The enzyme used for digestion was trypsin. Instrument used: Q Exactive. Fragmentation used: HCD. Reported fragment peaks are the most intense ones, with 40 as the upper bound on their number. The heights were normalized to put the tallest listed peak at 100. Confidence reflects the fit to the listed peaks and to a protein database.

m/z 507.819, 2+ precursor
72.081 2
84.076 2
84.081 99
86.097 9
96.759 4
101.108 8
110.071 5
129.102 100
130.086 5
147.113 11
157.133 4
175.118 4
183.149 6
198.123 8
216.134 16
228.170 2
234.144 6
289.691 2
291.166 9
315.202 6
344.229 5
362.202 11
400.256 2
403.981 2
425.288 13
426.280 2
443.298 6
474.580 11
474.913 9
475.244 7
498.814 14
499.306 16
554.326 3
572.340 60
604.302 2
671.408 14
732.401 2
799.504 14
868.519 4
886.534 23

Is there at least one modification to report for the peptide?
The answer is no.

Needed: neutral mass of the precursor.
(m/z − 1.00728) × 2 = 1013.623 Da.

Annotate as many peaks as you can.
147.113 = y1 +K; 234.144 = y2 +S; 291.166 = y3 +G; 362.202 = y4 +A; 572.340 = y6 +PI; 671.408 = y7 +V; 799.504 = y8 +K; 400.256 = y8²⁺; 886.534 = y9 +S; 216.134 = b2 +KS; 344.229 = b3 +K; 443.298 = b4 +V; 868.519 = b9; 129.102 = y1-H2O; 130.086 = y1-NH3; 554.326 = y6-H2O; 198.123 = b2-H2O; 425.288 = b4-H2O; 101.108 = a1; 498.814 = precursor-H2O²⁺; 499.306 = precursor-NH3²⁺; 228.170 = int. KV; 315.202 = int. SKV; 72.081 = immonium V; 84.081 = immonium K-NH3; 86.097 = immonium L/I

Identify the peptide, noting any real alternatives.
KSKVPIAGSK [0.99]